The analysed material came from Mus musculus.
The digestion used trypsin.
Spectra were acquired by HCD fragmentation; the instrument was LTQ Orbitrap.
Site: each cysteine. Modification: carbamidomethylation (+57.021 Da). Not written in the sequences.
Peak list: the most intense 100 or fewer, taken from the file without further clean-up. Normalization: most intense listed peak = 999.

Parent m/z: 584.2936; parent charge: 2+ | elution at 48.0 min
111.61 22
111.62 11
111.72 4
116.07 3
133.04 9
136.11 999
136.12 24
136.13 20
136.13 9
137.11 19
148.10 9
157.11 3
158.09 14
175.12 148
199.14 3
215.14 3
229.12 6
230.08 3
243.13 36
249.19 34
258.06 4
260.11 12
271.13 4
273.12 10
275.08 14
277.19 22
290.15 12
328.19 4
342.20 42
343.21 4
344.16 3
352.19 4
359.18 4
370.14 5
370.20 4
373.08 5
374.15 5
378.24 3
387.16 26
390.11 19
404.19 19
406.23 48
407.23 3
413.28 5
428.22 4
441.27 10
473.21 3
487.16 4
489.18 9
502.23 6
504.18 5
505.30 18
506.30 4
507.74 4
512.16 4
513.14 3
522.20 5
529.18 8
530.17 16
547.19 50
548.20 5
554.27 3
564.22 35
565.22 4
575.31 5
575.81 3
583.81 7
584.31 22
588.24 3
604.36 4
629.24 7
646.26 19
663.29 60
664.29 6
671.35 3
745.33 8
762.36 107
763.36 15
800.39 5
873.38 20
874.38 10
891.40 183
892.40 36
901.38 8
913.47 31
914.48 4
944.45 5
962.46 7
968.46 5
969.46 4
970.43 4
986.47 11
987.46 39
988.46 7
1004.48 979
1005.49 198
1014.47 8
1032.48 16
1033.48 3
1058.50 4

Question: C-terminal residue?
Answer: Arginine, R.

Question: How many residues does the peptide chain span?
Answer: The peptide has 9 residues.

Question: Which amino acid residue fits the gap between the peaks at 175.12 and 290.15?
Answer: The gap equals 115.03 and corresponds to aspartate (D), which has a residue mass of 115.03.

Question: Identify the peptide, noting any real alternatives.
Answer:
1. [Dimethyl:2H(4)]-MIEVVCNDR [90%]

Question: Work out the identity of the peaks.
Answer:
175.12  y1
290.15  y2
404.19  y3
564.22  y4
663.29  y5
762.36  y6
891.40  y7
1004.48  y8
277.19  b2
406.23  b3
505.30  b4
604.36  b5
157.11  y1-H2O
158.09  y1-NH3
273.12  y2-NH3
387.16  y3-NH3
547.19  y4-NH3
646.26  y5-NH3
745.33  y6-NH3
873.38  y7-H2O
986.47  y8-H2O
987.46  y8-NH3
136.11  a1
249.19  a2
378.24  a3
199.14  int(VV)
215.14  int(IE-CO)
229.12  int(EV)
230.08  int(ND)
243.13  int(IE)
260.11  int(VC)
275.08  int(CN)
328.19  int(EVV)
342.20  int(IEV)
359.18  int(VVC)
374.15  int(VCN)
390.11  int(CND)
441.27  int(IEVV)
489.18  int(VCND)
133.04  immonium C(cam)
343.21  int(IEV) isotope
407.23  b3 isotope
548.20  y4-NH3 isotope
565.22  y4 isotope
664.29  y5 isotope
763.36  y6 isotope
874.38  y7-H2O isotope
892.40  y7 isotope
988.46  y8-NH3 isotope
1005.49  y8 isotope